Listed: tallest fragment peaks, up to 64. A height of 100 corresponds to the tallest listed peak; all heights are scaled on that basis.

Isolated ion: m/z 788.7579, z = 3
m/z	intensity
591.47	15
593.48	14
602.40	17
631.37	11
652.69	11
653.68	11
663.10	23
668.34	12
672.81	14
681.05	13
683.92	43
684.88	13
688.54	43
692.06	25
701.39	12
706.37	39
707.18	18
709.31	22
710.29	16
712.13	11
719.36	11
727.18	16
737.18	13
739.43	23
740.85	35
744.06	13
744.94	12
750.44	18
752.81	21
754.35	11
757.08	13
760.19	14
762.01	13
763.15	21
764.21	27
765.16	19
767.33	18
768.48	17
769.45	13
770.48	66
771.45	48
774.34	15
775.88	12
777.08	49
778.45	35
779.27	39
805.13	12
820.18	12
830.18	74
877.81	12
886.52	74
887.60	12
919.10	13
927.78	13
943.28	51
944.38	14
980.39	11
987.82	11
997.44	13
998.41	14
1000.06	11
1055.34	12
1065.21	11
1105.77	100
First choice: GPPDLIIGNYSDGNLVASLIAHK 90%
Formula: C106H170N28O33 | Precursor error: +1.4 ppm | Backbone bonds with an ion: 7 of 22 | Protein match: Sucrose synthase (KP509_32G000400, A0A8T2QQ65) | Position in protein: 404-426 | Protein's organism: Ceratopteris richardii
Labelled peaks: y13++ (663.10); y6 (668.34); b7 (706.37); b7 M+1 (707.18); y7 (739.43); y16++ (830.18); y17++ (886.52); y18++ (943.28); y21++ (1105.77)

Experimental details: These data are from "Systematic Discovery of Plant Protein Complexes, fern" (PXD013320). Sample from Ceratopteris richardii. Proteins were cut into peptides with trypsin. Instrument = Orbitrap Fusion. The fragment scans are low resolution (about ±0.5 m/z).